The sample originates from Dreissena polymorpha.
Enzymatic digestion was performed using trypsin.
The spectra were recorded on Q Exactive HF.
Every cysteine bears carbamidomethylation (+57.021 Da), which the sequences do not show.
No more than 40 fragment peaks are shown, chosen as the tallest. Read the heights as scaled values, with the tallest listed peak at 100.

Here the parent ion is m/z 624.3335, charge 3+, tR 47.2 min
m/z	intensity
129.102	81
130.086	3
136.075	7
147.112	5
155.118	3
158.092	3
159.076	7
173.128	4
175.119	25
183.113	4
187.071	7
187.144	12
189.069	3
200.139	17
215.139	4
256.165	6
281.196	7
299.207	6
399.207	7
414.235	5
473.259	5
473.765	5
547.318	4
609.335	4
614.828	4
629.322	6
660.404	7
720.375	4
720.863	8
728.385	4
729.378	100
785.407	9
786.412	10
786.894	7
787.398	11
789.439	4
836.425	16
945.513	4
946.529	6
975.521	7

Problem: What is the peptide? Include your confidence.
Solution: AKVDPDNRWELASTLR, 0.99

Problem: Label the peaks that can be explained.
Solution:
158.092  y1-NH3
159.076  AS internal
175.119  y1
183.113  b2-NH3
187.144  TL-CO internal
200.139  b2
215.139  TL internal
281.196  b3-H2O
299.207  b3
414.235  b4
547.318  y5
614.828  y10-NH3++
660.404  y6
720.375  y12-H2O++
720.863  y12-NH3++
729.378  y12++
786.894  y13++
787.398  y13++ M+1
789.439  y7
836.425  y14++
975.521  y8

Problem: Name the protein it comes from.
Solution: Signal peptidase complex subunit 2 (DPMN_033680, A0A9D4M7G4), residues 122 to 137; the same sequence is also encoded elsewhere (other genes: 1).